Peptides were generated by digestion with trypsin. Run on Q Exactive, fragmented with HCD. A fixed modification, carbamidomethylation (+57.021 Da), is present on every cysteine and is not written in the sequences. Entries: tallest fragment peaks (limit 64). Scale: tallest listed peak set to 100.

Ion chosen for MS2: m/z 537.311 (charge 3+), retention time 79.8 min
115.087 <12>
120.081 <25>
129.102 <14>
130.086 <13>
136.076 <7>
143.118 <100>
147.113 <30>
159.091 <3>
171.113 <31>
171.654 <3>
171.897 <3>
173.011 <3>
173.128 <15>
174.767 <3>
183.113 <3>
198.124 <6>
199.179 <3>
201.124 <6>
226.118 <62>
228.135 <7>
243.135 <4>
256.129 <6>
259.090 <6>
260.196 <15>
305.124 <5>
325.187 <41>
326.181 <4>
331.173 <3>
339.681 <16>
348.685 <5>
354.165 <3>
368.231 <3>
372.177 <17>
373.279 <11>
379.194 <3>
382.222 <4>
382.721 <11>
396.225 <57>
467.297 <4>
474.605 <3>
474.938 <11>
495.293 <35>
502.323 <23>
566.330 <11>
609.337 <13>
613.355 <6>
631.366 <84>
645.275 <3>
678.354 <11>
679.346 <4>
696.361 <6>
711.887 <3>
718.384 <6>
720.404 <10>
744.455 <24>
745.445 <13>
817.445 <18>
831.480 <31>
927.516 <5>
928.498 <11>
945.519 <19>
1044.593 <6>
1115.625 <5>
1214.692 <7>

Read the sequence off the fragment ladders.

The neutral mass calculated from the precursor m/z 537.311 and charge 3+ is 1608.911 Da.

y series, read from the C-terminus, starting from water plus a proton (19.018):
y1 147.113: +128.095 = K
y2 260.196: +113.083 = L/I
y3 373.279: +113.083 = L/I
y4 502.323: +129.044 = E
y5 631.366: +129.043 = E
y6 744.455: +113.089 = L/I
y7 831.480: +87.025 = S
y8 945.519: +114.039 = N
y9 1044.593: +99.074 = V
y10 1115.625: +71.032 = A
y11 1214.692: +99.067 = V
From the end of the y ladder to the whole peptide (MH+): 395.23 = residues left unassigned

The b series is read from the N-terminus and starts from a proton (1.007):
b2 171.113: +170.106 = a gap that may be A + V, or G + L/I (this step gives no order)
b4 396.225: +225.112 = a gap that may be P + Q (this step gives no order)
b5 495.293: +99.068 = V
b6 566.330: +71.037 = A

So far the sequence reads [gap 170.106][gap 225.112]VAVNSLEELLK, with masses in place of the unread parts. Leu and Ile weigh the same, so both are written L.

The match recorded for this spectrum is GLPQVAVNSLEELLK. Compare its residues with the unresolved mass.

170.106: GL, 170.106 by calculation
225.112: PQ, 225.111 by calculation
The whole peptide comes to 1608.909 Da, against 1608.911 measured.

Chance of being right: 99%
Peak identities: 143.118 is a2 | 631.366 is y5 | 226.118 is internal PQ | 396.225 is b4 | 325.187 is internal PQV | 495.293 is b5 | 171.113 is b2 | 831.480 is y7 | 147.113 is y1 | 744.455 is y6 | 502.323 is y4 | 945.519 is y8 | 372.177 is internal LEE | 260.196 is y2 | 173.128 is internal SL-28 | 129.102 is y1-18 | 609.337 is internal PQVAVN | 130.086 is y1-17 | 373.279 is y3 | 566.330 is b6 | 928.498 is y8-17 | 720.404 is y13(2+) | 1214.692 is y11 | 228.135 is internal QV | 1044.593 is y9 | 259.090 is internal EE | 613.355 is y5-18 | 198.124 is internal PQ-28 | 201.124 is internal SL | 1115.625 is y10 | 927.516 is y8-18 | 243.135 is internal LE | 467.297 is a5 | 711.887 is y13-17(2+) | 379.194 is b4-17 | 368.231 is a4 | 183.113 is internal SL-18 | 354.165 is internal LEE-18